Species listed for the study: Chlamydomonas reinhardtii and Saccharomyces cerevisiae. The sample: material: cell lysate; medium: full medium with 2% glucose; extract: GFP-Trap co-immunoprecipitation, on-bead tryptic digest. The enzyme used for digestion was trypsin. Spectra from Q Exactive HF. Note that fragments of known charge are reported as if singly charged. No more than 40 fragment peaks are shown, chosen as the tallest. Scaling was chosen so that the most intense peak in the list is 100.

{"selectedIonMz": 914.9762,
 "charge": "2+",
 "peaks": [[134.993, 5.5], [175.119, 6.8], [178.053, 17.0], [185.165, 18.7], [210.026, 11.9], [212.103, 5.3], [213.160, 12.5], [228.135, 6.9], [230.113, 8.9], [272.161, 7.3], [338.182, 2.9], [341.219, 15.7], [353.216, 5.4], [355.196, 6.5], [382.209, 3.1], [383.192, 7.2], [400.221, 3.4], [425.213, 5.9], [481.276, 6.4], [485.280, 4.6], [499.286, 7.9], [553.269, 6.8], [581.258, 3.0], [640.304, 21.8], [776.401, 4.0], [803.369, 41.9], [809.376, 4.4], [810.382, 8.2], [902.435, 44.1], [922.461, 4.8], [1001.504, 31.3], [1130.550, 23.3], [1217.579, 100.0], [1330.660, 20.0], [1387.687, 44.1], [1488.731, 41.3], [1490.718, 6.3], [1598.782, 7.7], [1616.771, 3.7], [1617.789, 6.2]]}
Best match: IVQTGISEVVYSQSYR - firm, 99%
PTMs: none
Calculated monoisotopic mass: 1827.9367 Da
Precursor mass error: +0.6 ppm
Matched intensity: 83%
Bond coverage: 14 of 15
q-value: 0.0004
From protein: Deoxycytidylate deaminase (DCD1, P06773)
Protein positions: 267-282
Measured neutral mass: 1827.938 Da
Ion assignments: 175.119: y1; 185.165: a2; 212.103: internal-QT-18; 213.160: b2; 228.135: internal-VQ; 230.113: internal-QT; 272.161: internal-TGI; 338.182: y2; 341.219: b3; 400.221: internal-QTGI; 425.213: y3; 481.276: b5-18; 499.286: b5; 553.269: y4; 640.304: y5; 803.369: y6; 902.435: y7; 1001.504: y8; 1130.550: y9; 1217.579: y10; 1330.660: y11; 1387.687: y12; 1488.731: y13; 1598.782: y14-18